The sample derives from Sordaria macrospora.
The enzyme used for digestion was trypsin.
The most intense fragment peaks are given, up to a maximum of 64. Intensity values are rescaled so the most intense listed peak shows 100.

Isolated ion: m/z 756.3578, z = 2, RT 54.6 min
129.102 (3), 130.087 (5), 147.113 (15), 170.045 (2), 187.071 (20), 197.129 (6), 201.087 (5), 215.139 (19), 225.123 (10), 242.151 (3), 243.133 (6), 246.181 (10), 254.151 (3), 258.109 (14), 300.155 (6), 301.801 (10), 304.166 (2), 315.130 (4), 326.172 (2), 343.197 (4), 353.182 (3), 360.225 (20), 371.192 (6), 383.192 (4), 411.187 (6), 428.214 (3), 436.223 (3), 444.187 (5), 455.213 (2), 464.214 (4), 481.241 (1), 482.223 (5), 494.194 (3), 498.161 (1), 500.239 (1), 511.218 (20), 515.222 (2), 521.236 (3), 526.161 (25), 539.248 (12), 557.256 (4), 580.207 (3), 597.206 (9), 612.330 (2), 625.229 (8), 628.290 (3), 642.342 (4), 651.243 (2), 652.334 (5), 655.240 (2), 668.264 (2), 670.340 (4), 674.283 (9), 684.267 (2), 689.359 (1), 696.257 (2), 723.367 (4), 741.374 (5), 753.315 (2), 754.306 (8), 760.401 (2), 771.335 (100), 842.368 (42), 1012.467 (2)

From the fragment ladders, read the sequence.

The precursor appears at m/z 756.3578 with charge 2+; its neutral mass is 1510.701 Da.

y ladder, starting at 19.018 for water plus a proton, read from the C-terminus:
y1 147.113: +128.095 = K
y2 246.181: +99.068 = V
y3 360.225: +114.044 = N
y4 511.218: +150.993 = C(+47.98)
y5 674.283: +163.065 = Y
y6 771.335: +97.052 = P
y7 842.368: +71.033 = A
y9 1012.467: +170.099 = maybe A + V, or G + L/I; order not shown
Interval from the last y ion to the full peptide (MH+): 499.24 = residues left unassigned

b ladder (N-terminus first), start = proton (1.007):
b2 243.133: +242.126 = maybe E + L/I, or K + N; order not shown
b3 300.155: +57.022 = G
b5 500.239: +200.084 = maybe A + E; order not shown
b6 557.256: +57.017 = G
b7 670.340: +113.084 = L/I
b8 741.374: +71.034 = A

Sequence with mass gaps: <242.126>G<200.084>GLAPYC[+47.9847]NVK. Mass does not tell L from I, so L stands for either.

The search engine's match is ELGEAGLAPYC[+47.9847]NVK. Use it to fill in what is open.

Gap 242.126 -> EL (242.127)
Gap 200.084 -> EA (200.080)
The peptide's calculated mass is 1510.697 Da.

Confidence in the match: 0.90
Identified fragments:
| m/z | ion |
|---|---|
| 147.113 | y1 |
| 246.181 | y2 |
| 360.225 | y3 |
| 511.218 | y4 |
| 674.283 | y5 |
| 771.335 | y6 |
| 842.368 | y7 |
| 1012.467 | y9 |
| 243.133 | b2 |
| 300.155 | b3 |
| 500.239 | b5 |
| 557.256 | b6 |
| 670.340 | b7 |
| 741.374 | b8 |
| 129.102 | y1-H2O |
| 130.087 | y1-NH3 |
| 343.197 | y3-NH3 |
| 494.194 | y4-NH3 |
| 754.306 | y6-NH3 |
| 225.123 | b2-H2O |
| 411.187 | b4-H2O |
| 482.223 | b5-H2O |
| 539.248 | b6-H2O |
| 652.334 | b7-H2O |
| 723.367 | b8-H2O |
| 215.139 | a2 |
| 642.342 | a7 |
| 187.071 | internal GE |
| 201.087 | internal EA |
| 242.151 | internal AGL |
| 258.109 | internal GEA |
| 315.130 | internal GEAG |
| 371.192 | internal LGEA |
| 526.161 | internal PYC[+47.9847]N |
| 625.229 | internal PYC[+47.9847]NV |